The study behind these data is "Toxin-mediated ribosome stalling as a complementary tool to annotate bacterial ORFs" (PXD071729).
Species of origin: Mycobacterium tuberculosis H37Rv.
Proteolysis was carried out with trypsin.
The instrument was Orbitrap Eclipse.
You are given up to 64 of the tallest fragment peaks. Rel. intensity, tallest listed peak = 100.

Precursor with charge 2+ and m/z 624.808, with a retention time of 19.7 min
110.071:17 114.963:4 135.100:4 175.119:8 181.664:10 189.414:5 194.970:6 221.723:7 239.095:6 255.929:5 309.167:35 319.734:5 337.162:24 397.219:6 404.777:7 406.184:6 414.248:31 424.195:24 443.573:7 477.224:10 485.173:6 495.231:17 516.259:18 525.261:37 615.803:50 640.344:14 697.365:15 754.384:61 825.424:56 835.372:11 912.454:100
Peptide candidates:
1. AGAHSAGGPEPAAR - almost certain
Mods: none
Elemental formula: C51H81N19O18
Intensity explained: 88%
Backbone bonds with an ion: 8 of 13
Taxon: Mycobacterium tuberculosis
Observed mass: 1247.601 Da
Fragment matches: 175.119 is y1; 414.248 is y4; 640.344 is y6; 697.365 is y7; 754.384 is y8; 825.424 is y9; 912.454 is y10; 525.261 is y11 2+; 337.162 is b4; 424.195 is b5; 495.231 is b6; 835.372 is b10; 397.219 is y4-NH3; 516.259 is y11-H2O 2+; 406.184 is b5-H2O; 477.224 is b6-H2O; 309.167 is a4; 615.803 is prec-H2O 2+; 110.071 is imm(H)